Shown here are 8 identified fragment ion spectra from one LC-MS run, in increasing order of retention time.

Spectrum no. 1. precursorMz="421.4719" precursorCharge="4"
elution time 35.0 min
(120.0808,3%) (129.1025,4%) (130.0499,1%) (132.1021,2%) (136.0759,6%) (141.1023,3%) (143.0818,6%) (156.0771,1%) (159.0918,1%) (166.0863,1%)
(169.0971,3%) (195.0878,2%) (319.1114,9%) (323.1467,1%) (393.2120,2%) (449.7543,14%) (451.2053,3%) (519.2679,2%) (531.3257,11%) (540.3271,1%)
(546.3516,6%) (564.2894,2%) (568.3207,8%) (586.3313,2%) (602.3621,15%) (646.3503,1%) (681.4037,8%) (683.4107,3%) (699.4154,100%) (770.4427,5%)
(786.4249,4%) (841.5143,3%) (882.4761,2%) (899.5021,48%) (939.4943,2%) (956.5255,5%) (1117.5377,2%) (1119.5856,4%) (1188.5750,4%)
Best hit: GHQQLYWSHPRKF-[Amidated] - probable, 90%
Modifications: amidation on the C-terminus
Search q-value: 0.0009
Source protein: Small ribosomal subunit protein uS14 (RPS29, P62273)
Measured neutral mass: 1681.858 Da
Stretches of unproven order: G1-H2, P10-F13
Peak labels:
(120.0808,3%)[imm F] (129.1025,4%)[unknown] (130.0499,1%)[unknown] (132.1021,2%)[unknown] (136.0759,6%)[imm Y] (141.1023,3%)[unknown] (143.0818,6%)[unknown] (156.0771,1%)[unknown] (159.0918,1%)[imm W] (166.0863,1%)[unknown]
(169.0971,3%)[unknown] (195.0878,2%)[b2] (319.1114,9%)[unknown] (323.1467,1%)[b3] (393.2120,2%)[unknown] (449.7543,14%)[unknown] (451.2053,3%)[b4] (519.2679,2%)[unknown] (531.3257,11%)[unknown] (540.3271,1%)[unknown]
(546.3516,6%)[y4] (564.2894,2%)[b5] (568.3207,8%)[unknown] (586.3313,2%)[unknown] (602.3621,15%)[unknown] (646.3503,1%)[unknown] (681.4037,8%)[unknown] (683.4107,3%)[y5] (699.4154,100%)[unknown] (770.4427,5%)[y6]
(786.4249,4%)[unknown] (841.5143,3%)[unknown] (882.4761,2%)[unknown] (899.5021,48%)[unknown] (939.4943,2%)[y7-NH3] (956.5255,5%)[y7] (1117.5377,2%)[unknown] (1119.5856,4%)[y8] (1188.5750,4%)[unknown]
Apparently also in the isolation window: AAPATRAAL/2 at m/z 421.25, with 132.1021: y1, 143.0818: b2, 531.3257: y5, 568.3207: b6, 602.3621: y6, 699.4154: y7

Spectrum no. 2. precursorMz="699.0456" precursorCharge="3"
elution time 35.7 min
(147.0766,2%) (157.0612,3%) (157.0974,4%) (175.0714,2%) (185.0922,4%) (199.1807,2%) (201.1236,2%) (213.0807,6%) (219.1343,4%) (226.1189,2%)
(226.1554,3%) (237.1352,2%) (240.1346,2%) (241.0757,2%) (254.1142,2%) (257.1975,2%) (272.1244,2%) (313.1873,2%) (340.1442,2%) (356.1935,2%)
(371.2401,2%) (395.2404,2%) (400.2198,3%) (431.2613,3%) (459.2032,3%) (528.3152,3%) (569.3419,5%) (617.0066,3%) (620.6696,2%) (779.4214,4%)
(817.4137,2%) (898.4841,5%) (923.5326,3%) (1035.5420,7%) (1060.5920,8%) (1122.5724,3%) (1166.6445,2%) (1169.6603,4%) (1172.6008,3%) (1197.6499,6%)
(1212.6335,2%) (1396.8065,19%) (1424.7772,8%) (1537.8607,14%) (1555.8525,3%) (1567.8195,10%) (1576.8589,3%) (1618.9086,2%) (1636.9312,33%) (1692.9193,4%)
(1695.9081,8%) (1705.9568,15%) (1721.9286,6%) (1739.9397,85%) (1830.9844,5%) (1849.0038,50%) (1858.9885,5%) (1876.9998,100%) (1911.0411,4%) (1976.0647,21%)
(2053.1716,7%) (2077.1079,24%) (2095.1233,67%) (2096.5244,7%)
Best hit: SPSKKGPLQHHNLLVCHVT - secure, 99%
Modifications: none
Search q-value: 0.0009
Source protein: HLA class II histocompatibility antigen, DP beta 1 chain (HLA-DPB1, P04440)
Measured neutral mass: 2094.115 Da
Stretches of unproven order: S1-P2, G6-Q9, N12-L13
Peak labels:
(147.0766,2%)[unknown] (157.0612,3%)[unknown] (157.0974,4%)[a2] (175.0714,2%)[unknown] (185.0922,4%)[b2] (199.1807,2%)[unknown] (201.1236,2%)[y2-H2O] (213.0807,6%)[int(CH-CO)] (219.1343,4%)[y2] (226.1189,2%)[unknown]
(226.1554,3%)[unknown] (237.1352,2%)[int(HV)] (240.1346,2%)[unknown] (241.0757,2%)[int(CH)] (254.1142,2%)[b3-H2O] (257.1975,2%)[int(KK)] (272.1244,2%)[b3] (313.1873,2%)[int(PSK)] (340.1442,2%)[int(VCH)] (356.1935,2%)[y3]
(371.2401,2%)[unknown] (395.2404,2%)[unknown] (400.2198,3%)[b4] (431.2613,3%)[unknown] (459.2032,3%)[y4] (528.3152,3%)[b5] (569.3419,5%)[unknown] (617.0066,3%)[unknown] (620.6696,2%)[unknown] (779.4214,4%)[unknown]
(817.4137,2%)[unknown] (898.4841,5%)[y8] (923.5326,3%)[b9] (1035.5420,7%)[y9] (1060.5920,8%)[b10] (1122.5724,3%)[unknown] (1166.6445,2%)[unknown] (1169.6603,4%)[a11] (1172.6008,3%)[y10] (1197.6499,6%)[b11]
(1212.6335,2%)[unknown] (1396.8065,19%)[unknown] (1424.7772,8%)[b13] (1537.8607,14%)[b14] (1555.8525,3%)[unknown] (1567.8195,10%)[y14] (1576.8589,3%)[unknown] (1618.9086,2%)[b15-H2O] (1636.9312,33%)[b15] (1692.9193,4%)[unknown]
(1695.9081,8%)[y15] (1705.9568,15%)[unknown] (1721.9286,6%)[b16-H2O] (1739.9397,85%)[b16] (1830.9844,5%)[unknown] (1849.0038,50%)[a17] (1858.9885,5%)[b17-H2O] (1876.9998,100%)[b17] (1911.0411,4%)[y17] (1976.0647,21%)[b18]
(2053.1716,7%)[unknown] (2077.1079,24%)[unknown] (2095.1233,67%)[parent] (2096.5244,7%)[unknown]

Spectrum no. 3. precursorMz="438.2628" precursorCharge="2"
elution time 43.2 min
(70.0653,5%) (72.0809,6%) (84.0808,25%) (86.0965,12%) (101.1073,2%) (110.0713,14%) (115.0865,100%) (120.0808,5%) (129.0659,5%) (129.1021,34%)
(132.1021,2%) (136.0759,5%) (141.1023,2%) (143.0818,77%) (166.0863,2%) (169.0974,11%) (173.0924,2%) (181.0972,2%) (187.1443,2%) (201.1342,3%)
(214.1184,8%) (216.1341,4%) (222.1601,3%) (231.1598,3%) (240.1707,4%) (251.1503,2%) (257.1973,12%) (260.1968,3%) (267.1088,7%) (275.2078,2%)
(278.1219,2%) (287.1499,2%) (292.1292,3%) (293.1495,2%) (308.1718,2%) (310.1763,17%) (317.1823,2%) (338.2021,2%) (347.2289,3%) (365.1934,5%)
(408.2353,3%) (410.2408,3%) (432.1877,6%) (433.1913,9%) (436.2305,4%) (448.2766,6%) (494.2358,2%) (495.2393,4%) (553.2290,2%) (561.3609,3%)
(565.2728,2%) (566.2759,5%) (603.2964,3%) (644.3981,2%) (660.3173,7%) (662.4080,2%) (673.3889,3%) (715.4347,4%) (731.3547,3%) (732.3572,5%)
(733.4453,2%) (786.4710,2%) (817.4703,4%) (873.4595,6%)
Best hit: AAATLTSKL - secure, 99%
Modifications: none
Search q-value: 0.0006
Source protein: Cytochrome b-c1 complex subunit 9 (UQCR10, Q9UDW1)
Measured neutral mass: 874.511 Da
Stretches of unproven order: none
Peak labels:
(70.0653,5%)[unknown] (72.0809,6%)[unknown] (84.0808,25%)[imm K-NH3] (86.0965,12%)[imm L/I] (101.1073,2%)[imm K] (110.0713,14%)[unknown] (115.0865,100%)[a2] (120.0808,5%)[unknown] (129.0659,5%)[unknown] (129.1021,34%)[unknown]
(132.1021,2%)[y1] (136.0759,5%)[unknown] (141.1023,2%)[unknown] (143.0818,77%)[b2] (166.0863,2%)[unknown] (169.0974,11%)[unknown] (173.0924,2%)[int(AT)] (181.0972,2%)[unknown] (187.1443,2%)[unknown] (201.1342,3%)[unknown]
(214.1184,8%)[b3] (216.1341,4%)[int(SK)] (222.1601,3%)[unknown] (231.1598,3%)[unknown] (240.1707,4%)[unknown] (251.1503,2%)[unknown] (257.1973,12%)[unknown] (260.1968,3%)[y2] (267.1088,7%)[unknown] (275.2078,2%)[unknown]
(278.1219,2%)[unknown] (287.1499,2%)[unknown] (292.1292,3%)[unknown] (293.1495,2%)[unknown] (308.1718,2%)[unknown] (310.1763,17%)[unknown] (317.1823,2%)[int(TSK)] (338.2021,2%)[unknown] (347.2289,3%)[y3] (365.1934,5%)[unknown]
(408.2353,3%)[unknown] (410.2408,3%)[b5-H2O] (432.1877,6%)[unknown] (433.1913,9%)[unknown] (436.2305,4%)[unknown] (448.2766,6%)[y4] (494.2358,2%)[unknown] (495.2393,4%)[unknown] (553.2290,2%)[unknown] (561.3609,3%)[y5]
(565.2728,2%)[unknown] (566.2759,5%)[unknown] (603.2964,3%)[unknown] (644.3981,2%)[y6-H2O] (660.3173,7%)[unknown] (662.4080,2%)[y6] (673.3889,3%)[unknown] (715.4347,4%)[y7-H2O] (731.3547,3%)[unknown] (732.3572,5%)[unknown]
(733.4453,2%)[y7] (786.4710,2%)[y8-H2O] (817.4703,4%)[unknown] (873.4595,6%)[unknown]

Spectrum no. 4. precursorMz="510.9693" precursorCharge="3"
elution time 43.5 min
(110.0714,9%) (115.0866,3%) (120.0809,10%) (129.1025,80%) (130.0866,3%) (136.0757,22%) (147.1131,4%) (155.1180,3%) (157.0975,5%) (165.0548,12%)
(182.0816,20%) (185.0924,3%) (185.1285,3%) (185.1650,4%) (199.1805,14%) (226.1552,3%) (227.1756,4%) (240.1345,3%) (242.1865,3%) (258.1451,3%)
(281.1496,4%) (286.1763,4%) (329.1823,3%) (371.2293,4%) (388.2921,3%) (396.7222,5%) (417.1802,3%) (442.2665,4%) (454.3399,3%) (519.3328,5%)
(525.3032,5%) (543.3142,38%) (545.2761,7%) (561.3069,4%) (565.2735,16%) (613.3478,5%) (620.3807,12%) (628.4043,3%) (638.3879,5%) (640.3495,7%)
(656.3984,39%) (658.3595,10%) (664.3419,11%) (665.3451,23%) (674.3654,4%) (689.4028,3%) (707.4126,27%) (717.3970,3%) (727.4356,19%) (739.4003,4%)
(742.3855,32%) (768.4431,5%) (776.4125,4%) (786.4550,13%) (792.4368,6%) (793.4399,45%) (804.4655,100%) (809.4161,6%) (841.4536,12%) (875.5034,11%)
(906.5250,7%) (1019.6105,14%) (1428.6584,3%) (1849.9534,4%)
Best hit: KEITALAPSTMKIK - secure, 99%
Modifications: none
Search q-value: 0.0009
Measured neutral mass: 1529.886 Da
Stretches of unproven order: K1-E2, T4-A5, K12-I13
Peak labels:
(110.0714,9%)[unknown] (115.0866,3%)[unknown] (120.0809,10%)[unknown] (129.1025,80%)[y1-H2O] (130.0866,3%)[y1-NH3] (136.0757,22%)[unknown] (147.1131,4%)[y1] (155.1180,3%)[unknown] (157.0975,5%)[unknown] (165.0548,12%)[unknown]
(182.0816,20%)[unknown] (185.0924,3%)[unknown] (185.1285,3%)[unknown] (185.1650,4%)[unknown] (199.1805,14%)[unknown] (226.1552,3%)[unknown] (227.1756,4%)[unknown] (240.1345,3%)[b2-H2O] (242.1865,3%)[y2-H2O] (258.1451,3%)[b2]
(281.1496,4%)[unknown] (286.1763,4%)[int(ITA)] (329.1823,3%)[unknown] (371.2293,4%)[b3] (388.2921,3%)[y3] (396.7222,5%)[unknown] (417.1802,3%)[int(PSTM)] (442.2665,4%)[unknown] (454.3399,3%)[unknown] (519.3328,5%)[y4]
(525.3032,5%)[b5-H2O] (543.3142,38%)[b5] (545.2761,7%)[int(PSTMK)] (561.3069,4%)[unknown] (565.2735,16%)[unknown] (613.3478,5%)[unknown] (620.3807,12%)[y5] (628.4043,3%)[a6] (638.3879,5%)[b6-H2O] (640.3495,7%)[unknown]
(656.3984,39%)[b6] (658.3595,10%)[int(PSTMKI)] (664.3419,11%)[unknown] (665.3451,23%)[unknown] (674.3654,4%)[unknown] (689.4028,3%)[y6-H2O] (707.4126,27%)[y6] (717.3970,3%)[unknown] (727.4356,19%)[b7] (739.4003,4%)[unknown]
(742.3855,32%)[unknown] (768.4431,5%)[unknown] (776.4125,4%)[unknown] (786.4550,13%)[y7-H2O] (792.4368,6%)[unknown] (793.4399,45%)[unknown] (804.4655,100%)[y7] (809.4161,6%)[unknown] (841.4536,12%)[unknown] (875.5034,11%)[y8]
(906.5250,7%)[unknown] (1019.6105,14%)[unknown] (1428.6584,3%)[unknown] (1849.9534,4%)[unknown]

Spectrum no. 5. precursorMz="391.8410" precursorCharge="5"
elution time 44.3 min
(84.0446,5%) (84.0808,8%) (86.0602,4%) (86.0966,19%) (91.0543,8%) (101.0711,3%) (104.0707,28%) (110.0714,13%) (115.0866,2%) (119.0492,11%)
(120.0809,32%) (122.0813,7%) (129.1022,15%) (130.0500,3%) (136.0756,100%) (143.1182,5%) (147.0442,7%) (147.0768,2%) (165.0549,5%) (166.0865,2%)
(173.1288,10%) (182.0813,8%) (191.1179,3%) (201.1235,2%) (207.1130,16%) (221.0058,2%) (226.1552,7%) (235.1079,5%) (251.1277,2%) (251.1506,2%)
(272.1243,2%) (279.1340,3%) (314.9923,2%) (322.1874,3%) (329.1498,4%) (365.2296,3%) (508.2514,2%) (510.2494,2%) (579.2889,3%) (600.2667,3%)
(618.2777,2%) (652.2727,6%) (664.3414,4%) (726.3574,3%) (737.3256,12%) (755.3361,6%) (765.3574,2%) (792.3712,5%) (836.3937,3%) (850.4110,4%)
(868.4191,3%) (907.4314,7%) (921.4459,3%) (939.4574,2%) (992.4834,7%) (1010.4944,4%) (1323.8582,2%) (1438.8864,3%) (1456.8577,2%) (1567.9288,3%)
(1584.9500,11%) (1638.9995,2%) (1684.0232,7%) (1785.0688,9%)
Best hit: AVTVKSAIRRLKELKDQ - probable, 90%
Modifications: none
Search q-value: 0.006
Source protein: Large ribosomal subunit protein eL43 (RPL37A, P61513)
Measured neutral mass: 1954.169 Da
Stretches of unproven order: A1-V2, S6-K12, E13-D16
Peak labels:
(84.0446,5%)[imm E-H2O] (84.0808,8%)[imm K-NH3] (86.0602,4%)[unknown] (86.0966,19%)[imm L/I] (91.0543,8%)[unknown] (101.0711,3%)[imm Q] (104.0707,28%)[unknown] (110.0714,13%)[unknown] (115.0866,2%)[unknown] (119.0492,11%)[unknown]
(120.0809,32%)[unknown] (122.0813,7%)[unknown] (129.1022,15%)[unknown] (130.0500,3%)[y1-NH3] (136.0756,100%)[unknown] (143.1182,5%)[a2] (147.0442,7%)[unknown] (147.0768,2%)[y1] (165.0549,5%)[unknown] (166.0865,2%)[unknown]
(173.1288,10%)[unknown] (182.0813,8%)[unknown] (191.1179,3%)[unknown] (201.1235,2%)[unknown] (207.1130,16%)[unknown] (221.0058,2%)[unknown] (226.1552,7%)[unknown] (235.1079,5%)[unknown] (251.1277,2%)[unknown] (251.1506,2%)[unknown]
(272.1243,2%)[unknown] (279.1340,3%)[unknown] (314.9923,2%)[unknown] (322.1874,3%)[unknown] (329.1498,4%)[unknown] (365.2296,3%)[unknown] (508.2514,2%)[unknown] (510.2494,2%)[unknown] (579.2889,3%)[unknown] (600.2667,3%)[unknown]
(618.2777,2%)[unknown] (652.2727,6%)[unknown] (664.3414,4%)[unknown] (726.3574,3%)[unknown] (737.3256,12%)[unknown] (755.3361,6%)[unknown] (765.3574,2%)[unknown] (792.3712,5%)[unknown] (836.3937,3%)[unknown] (850.4110,4%)[unknown]
(868.4191,3%)[unknown] (907.4314,7%)[unknown] (921.4459,3%)[unknown] (939.4574,2%)[unknown] (992.4834,7%)[unknown] (1010.4944,4%)[unknown] (1323.8582,2%)[b12] (1438.8864,3%)[unknown] (1456.8577,2%)[y12] (1567.9288,3%)[y13-NH3]
(1584.9500,11%)[y13] (1638.9995,2%)[unknown] (1684.0232,7%)[y14] (1785.0688,9%)[y15]

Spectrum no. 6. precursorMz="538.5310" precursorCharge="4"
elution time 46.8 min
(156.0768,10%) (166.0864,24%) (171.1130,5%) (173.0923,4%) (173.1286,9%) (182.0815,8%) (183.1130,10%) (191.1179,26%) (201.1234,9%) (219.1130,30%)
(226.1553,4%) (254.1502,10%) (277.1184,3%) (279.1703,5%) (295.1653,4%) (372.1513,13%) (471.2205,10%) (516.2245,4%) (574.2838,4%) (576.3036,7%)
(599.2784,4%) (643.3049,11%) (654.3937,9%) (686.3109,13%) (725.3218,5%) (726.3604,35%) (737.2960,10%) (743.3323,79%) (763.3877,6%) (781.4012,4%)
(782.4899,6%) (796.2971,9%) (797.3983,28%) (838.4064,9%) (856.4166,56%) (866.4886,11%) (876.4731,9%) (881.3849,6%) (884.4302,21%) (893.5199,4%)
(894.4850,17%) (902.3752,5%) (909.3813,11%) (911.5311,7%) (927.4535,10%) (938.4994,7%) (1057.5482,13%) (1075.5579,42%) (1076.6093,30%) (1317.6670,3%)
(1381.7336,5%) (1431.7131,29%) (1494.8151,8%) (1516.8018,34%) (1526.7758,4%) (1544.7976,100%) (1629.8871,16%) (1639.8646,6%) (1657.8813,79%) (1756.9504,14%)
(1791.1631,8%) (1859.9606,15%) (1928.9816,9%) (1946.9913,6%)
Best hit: YPSKTQPLQHHNLLVCSVS - probable, 85%
Modifications: none
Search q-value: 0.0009
Source protein: HLA class II histocompatibility antigen, DRB1 beta chain (HLA-DRB1, P01911)
Measured neutral mass: 2150.095 Da
Stretches of unproven order: Y1-H11, V18-S19
Peak labels:
(156.0768,10%)[unknown] (166.0864,24%)[unknown] (171.1130,5%)[unknown] (173.0923,4%)[unknown] (173.1286,9%)[unknown] (182.0815,8%)[unknown] (183.1130,10%)[unknown] (191.1179,26%)[unknown] (201.1234,9%)[unknown] (219.1130,30%)[unknown]
(226.1553,4%)[unknown] (254.1502,10%)[unknown] (277.1184,3%)[unknown] (279.1703,5%)[unknown] (295.1653,4%)[unknown] (372.1513,13%)[unknown] (471.2205,10%)[unknown] (516.2245,4%)[unknown] (574.2838,4%)[unknown] (576.3036,7%)[unknown]
(599.2784,4%)[unknown] (643.3049,11%)[unknown] (654.3937,9%)[unknown] (686.3109,13%)[unknown] (725.3218,5%)[unknown] (726.3604,35%)[unknown] (737.2960,10%)[unknown] (743.3323,79%)[unknown] (763.3877,6%)[unknown] (781.4012,4%)[unknown]
(782.4899,6%)[unknown] (796.2971,9%)[unknown] (797.3983,28%)[unknown] (838.4064,9%)[unknown] (856.4166,56%)[unknown] (866.4886,11%)[unknown] (876.4731,9%)[unknown] (881.3849,6%)[unknown] (884.4302,21%)[unknown] (893.5199,4%)[unknown]
(894.4850,17%)[unknown] (902.3752,5%)[unknown] (909.3813,11%)[unknown] (911.5311,7%)[unknown] (927.4535,10%)[unknown] (938.4994,7%)[unknown] (1057.5482,13%)[unknown] (1075.5579,42%)[unknown] (1076.6093,30%)[unknown] (1317.6670,3%)[b11]
(1381.7336,5%)[unknown] (1431.7131,29%)[b12] (1494.8151,8%)[unknown] (1516.8018,34%)[a13] (1526.7758,4%)[b13-H2O] (1544.7976,100%)[b13] (1629.8871,16%)[a14] (1639.8646,6%)[b14-H2O] (1657.8813,79%)[b14] (1756.9504,14%)[b15]
(1791.1631,8%)[unknown] (1859.9606,15%)[b16] (1928.9816,9%)[b17-H2O] (1946.9913,6%)[b17]
Apparently also in the isolation window: FAIGSQVSEH/2 at m/z 537.76, with 156.0768: y1, 219.1130: b2, 372.1513: y3, 471.2205: y4, 599.2784: y5, 686.3109: y6, 743.3323: y7, 856.4166: y8, 927.4535: y9

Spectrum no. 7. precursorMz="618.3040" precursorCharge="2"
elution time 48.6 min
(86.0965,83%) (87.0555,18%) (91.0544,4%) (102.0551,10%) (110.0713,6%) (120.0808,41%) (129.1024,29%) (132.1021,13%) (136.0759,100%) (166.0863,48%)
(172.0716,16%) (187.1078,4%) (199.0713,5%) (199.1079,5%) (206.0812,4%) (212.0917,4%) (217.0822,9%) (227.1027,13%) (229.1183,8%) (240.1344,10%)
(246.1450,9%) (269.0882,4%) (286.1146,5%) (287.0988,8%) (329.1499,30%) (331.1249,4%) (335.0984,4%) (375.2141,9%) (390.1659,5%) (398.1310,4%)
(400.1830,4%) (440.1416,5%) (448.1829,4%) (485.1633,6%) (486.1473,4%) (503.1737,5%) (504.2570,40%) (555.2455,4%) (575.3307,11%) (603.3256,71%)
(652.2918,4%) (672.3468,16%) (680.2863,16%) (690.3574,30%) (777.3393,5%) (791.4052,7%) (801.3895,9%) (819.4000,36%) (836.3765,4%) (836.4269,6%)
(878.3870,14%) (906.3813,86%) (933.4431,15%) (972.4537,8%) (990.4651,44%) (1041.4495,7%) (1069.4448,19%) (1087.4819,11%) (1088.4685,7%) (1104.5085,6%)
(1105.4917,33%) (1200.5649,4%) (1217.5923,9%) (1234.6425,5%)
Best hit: RAFEVSENGNL - secure, 99%
Modifications: none
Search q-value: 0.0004
Source protein: Fatty acid synthase (FASN, P49327)
Measured neutral mass: 1234.593 Da
Stretches of unproven order: R1-F3
Peak labels:
(86.0965,83%)[imm L/I] (87.0555,18%)[imm N] (91.0544,4%)[unknown] (102.0551,10%)[imm E] (110.0713,6%)[unknown] (120.0808,41%)[imm F] (129.1024,29%)[unknown] (132.1021,13%)[y1] (136.0759,100%)[unknown] (166.0863,48%)[unknown]
(172.0716,16%)[int(NG)] (187.1078,4%)[int(VS)] (199.0713,5%)[int(SE-H2O)] (199.1079,5%)[unknown] (206.0812,4%)[unknown] (212.0917,4%)[unknown] (217.0822,9%)[int(SE)] (227.1027,13%)[unknown] (229.1183,8%)[y2-NH3] (240.1344,10%)[unknown]
(246.1450,9%)[y2] (269.0882,4%)[unknown] (286.1146,5%)[int(NGN)] (287.0988,8%)[unknown] (329.1499,30%)[unknown] (331.1249,4%)[int(SEN)] (335.0984,4%)[unknown] (375.2141,9%)[b3] (390.1659,5%)[unknown] (398.1310,4%)[unknown]
(400.1830,4%)[y4-NH3] (440.1416,5%)[unknown] (448.1829,4%)[unknown] (485.1633,6%)[unknown] (486.1473,4%)[unknown] (503.1737,5%)[unknown] (504.2570,40%)[b4] (555.2455,4%)[unknown] (575.3307,11%)[a5] (603.3256,71%)[b5]
(652.2918,4%)[unknown] (672.3468,16%)[b6-H2O] (680.2863,16%)[unknown] (690.3574,30%)[b6] (777.3393,5%)[unknown] (791.4052,7%)[a7] (801.3895,9%)[b7-H2O] (819.4000,36%)[b7] (836.3765,4%)[unknown] (836.4269,6%)[unknown]
(878.3870,14%)[unknown] (906.3813,86%)[unknown] (933.4431,15%)[b8] (972.4537,8%)[b9-H2O] (990.4651,44%)[b9] (1041.4495,7%)[unknown] (1069.4448,19%)[unknown] (1087.4819,11%)[b10-NH3] (1088.4685,7%)[unknown] (1104.5085,6%)[b10]
(1105.4917,33%)[unknown] (1200.5649,4%)[unknown] (1217.5923,9%)[unknown] (1234.6425,5%)[unknown]

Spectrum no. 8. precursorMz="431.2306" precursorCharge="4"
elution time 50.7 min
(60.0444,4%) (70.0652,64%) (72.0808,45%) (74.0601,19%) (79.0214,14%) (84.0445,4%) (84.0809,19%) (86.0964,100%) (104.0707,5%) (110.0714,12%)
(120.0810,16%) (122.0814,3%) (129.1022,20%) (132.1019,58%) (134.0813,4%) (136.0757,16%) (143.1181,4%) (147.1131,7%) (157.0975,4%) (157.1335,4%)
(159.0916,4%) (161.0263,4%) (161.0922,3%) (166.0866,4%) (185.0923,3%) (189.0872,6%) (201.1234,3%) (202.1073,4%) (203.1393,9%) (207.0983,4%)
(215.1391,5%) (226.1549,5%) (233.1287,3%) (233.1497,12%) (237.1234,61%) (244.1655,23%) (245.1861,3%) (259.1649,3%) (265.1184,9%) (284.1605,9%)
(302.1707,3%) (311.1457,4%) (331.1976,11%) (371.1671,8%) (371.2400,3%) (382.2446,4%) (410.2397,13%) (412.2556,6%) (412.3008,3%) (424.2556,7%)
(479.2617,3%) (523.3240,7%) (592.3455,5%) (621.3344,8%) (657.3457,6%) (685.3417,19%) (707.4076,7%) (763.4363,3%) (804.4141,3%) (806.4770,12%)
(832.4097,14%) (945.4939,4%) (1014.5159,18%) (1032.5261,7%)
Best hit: RVEYHFLSPYVSPK - secure, 99%
Modifications: none
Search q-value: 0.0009
Source protein: Transferrin receptor protein 1 (TFRC, P02786)
Measured neutral mass: 1720.893 Da
Stretches of unproven order: R1-H5, P9-V11
Peak labels:
(60.0444,4%)[imm S] (70.0652,64%)[imm P] (72.0808,45%)[imm V] (74.0601,19%)[y1++] (79.0214,14%)[unknown] (84.0445,4%)[imm E-H2O] (84.0809,19%)[imm K-NH3] (86.0964,100%)[imm L/I] (104.0707,5%)[unknown] (110.0714,12%)[imm H]
(120.0810,16%)[b2-NH3++] (122.0814,3%)[unknown] (129.1022,20%)[y1-H2O] (132.1019,58%)[unknown] (134.0813,4%)[unknown] (136.0757,16%)[imm Y] (143.1181,4%)[unknown] (147.1131,7%)[y1] (157.0975,4%)[y3-H2O++] (157.1335,4%)[unknown]
(159.0916,4%)[unknown] (161.0263,4%)[unknown] (161.0922,3%)[unknown] (166.0866,4%)[unknown] (185.0923,3%)[int(SP)] (189.0872,6%)[unknown] (201.1234,3%)[int(LS)] (202.1073,4%)[unknown] (203.1393,9%)[unknown] (207.0983,4%)[unknown]
(215.1391,5%)[unknown] (226.1549,5%)[y2-H2O] (233.1287,3%)[unknown] (233.1497,12%)[unknown] (237.1234,61%)[unknown] (244.1655,23%)[y2] (245.1861,3%)[unknown] (259.1649,3%)[unknown] (265.1184,9%)[unknown] (284.1605,9%)[int(VSP)]
(302.1707,3%)[unknown] (311.1457,4%)[unknown] (331.1976,11%)[y3] (371.1671,8%)[unknown] (371.2400,3%)[unknown] (382.2446,4%)[unknown] (410.2397,13%)[unknown] (412.2556,6%)[y4-H2O] (412.3008,3%)[unknown] (424.2556,7%)[unknown]
(479.2617,3%)[unknown] (523.3240,7%)[unknown] (592.3455,5%)[unknown] (621.3344,8%)[unknown] (657.3457,6%)[a5] (685.3417,19%)[b5] (707.4076,7%)[unknown] (763.4363,3%)[unknown] (804.4141,3%)[a6] (806.4770,12%)[unknown]
(832.4097,14%)[b6] (945.4939,4%)[b7] (1014.5159,18%)[b8-H2O] (1032.5261,7%)[b8]

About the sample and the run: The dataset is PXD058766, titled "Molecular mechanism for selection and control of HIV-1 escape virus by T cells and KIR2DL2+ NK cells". Organisms in this study: Homo sapiens and Human immunodeficiency virus 1. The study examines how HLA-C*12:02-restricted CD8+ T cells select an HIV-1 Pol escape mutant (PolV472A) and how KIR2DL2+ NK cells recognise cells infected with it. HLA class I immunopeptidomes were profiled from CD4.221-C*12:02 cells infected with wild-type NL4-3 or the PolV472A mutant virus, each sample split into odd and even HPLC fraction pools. Sample conditions: strain: CD4.221-C*12:02; material: B lymphoblastoid cells; treatment: HIV-1 NL4-3 PolV472A infection; genotype: virus Pol V472A mutant; time: 3 days post infection; extract: HLA class I peptides (W6/32 immunoprecipitation); fraction: even fraction pool. No protease digestion was performed before the peptides were measured. The measurements were made on Q Exactive HF.